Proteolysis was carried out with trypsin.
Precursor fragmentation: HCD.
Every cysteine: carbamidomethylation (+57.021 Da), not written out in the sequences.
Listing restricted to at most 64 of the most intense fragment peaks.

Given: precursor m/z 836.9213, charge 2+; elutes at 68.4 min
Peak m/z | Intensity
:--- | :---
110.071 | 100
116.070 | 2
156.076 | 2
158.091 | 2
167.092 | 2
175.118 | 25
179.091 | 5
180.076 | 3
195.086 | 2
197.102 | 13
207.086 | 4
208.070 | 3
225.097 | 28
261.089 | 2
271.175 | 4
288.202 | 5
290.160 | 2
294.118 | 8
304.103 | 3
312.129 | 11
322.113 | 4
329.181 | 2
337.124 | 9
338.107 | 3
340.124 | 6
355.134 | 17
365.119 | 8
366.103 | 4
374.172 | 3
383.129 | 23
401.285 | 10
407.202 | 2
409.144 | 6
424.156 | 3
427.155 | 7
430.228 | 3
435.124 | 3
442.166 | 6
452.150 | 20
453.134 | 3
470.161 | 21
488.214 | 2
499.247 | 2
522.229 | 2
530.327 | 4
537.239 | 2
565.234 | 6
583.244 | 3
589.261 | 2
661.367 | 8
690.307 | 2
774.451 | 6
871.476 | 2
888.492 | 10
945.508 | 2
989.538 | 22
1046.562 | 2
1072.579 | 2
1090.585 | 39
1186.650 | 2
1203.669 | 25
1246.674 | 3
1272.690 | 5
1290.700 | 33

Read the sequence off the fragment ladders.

Charge 2+ and m/z 836.9213 put the neutral mass of the precursor at 1671.828 Da.

y series | from C-terminus | start H2O + H+ (19.018):
y1 175.118: +156.100 = R
y2 288.202: +113.084 = L/I
y3 401.285: +113.083 = L/I
y4 530.327: +129.042 = E
y5 661.367: +131.040 = M
y6 774.451: +113.084 = L/I
y7 888.492: +114.041 = N
y8 989.538: +101.046 = T
y9 1090.585: +101.047 = T
y10 1203.669: +113.084 = L/I
y11 1290.700: +87.031 = S
Beyond the last y ion, up to the whole peptide (MH+): 382.14 = a gap that this step does not resolve

b series, read from the N-terminus, starting from a proton (1.007):
b? 383.129: +382.122 = a gap that this step does not resolve
b? 470.161: +87.032 = S
b? 583.244: +113.083 = L/I

Together the steps give [382.122]SLTTNLMELLR, with each open stretch written as its mass. L = Leu or Ile.

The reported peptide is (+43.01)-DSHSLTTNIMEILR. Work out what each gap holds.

(+43.01)-DSH accounts for the 382.122 gap (calc. 382.124).
The peptide's calculated mass is 1671.825 Da.

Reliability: 99%
Ions assigned:
- 110.071: imm. H
- 1090.585: y9+
- 1290.700: y11+
- 225.097: SH internal
- 175.118: y1+
- 1203.669: y10+
- 383.129: b3+
- 989.538: y8+
- 470.161: b4+
- 452.150: b4-H2O+
- 355.134: a3+
- 197.102: SH-CO internal
- 312.129: SHS internal
- 888.492: y7+
- 401.285: y3+
- 661.367: y5+
- 294.118: SHS-H2O internal
- 365.119: b3-H2O+
- 565.234: b5-H2O+
- 774.451: y6+
- 442.166: a4+
- 288.202: y2+
- 1272.690: y11-H2O+
- 271.175: y2-NH3+
- 207.086: SH-H2O internal
- 530.327: y4+
- 583.244: b5+
- 430.228: LTTN internal
- 374.172: IME internal
- 158.091: y1-NH3+
- 488.214: NIME internal
- 261.089: ME internal
- 1072.579: y9-H2O+
- 1186.650: y10-NH3+
- 329.181: TNI internal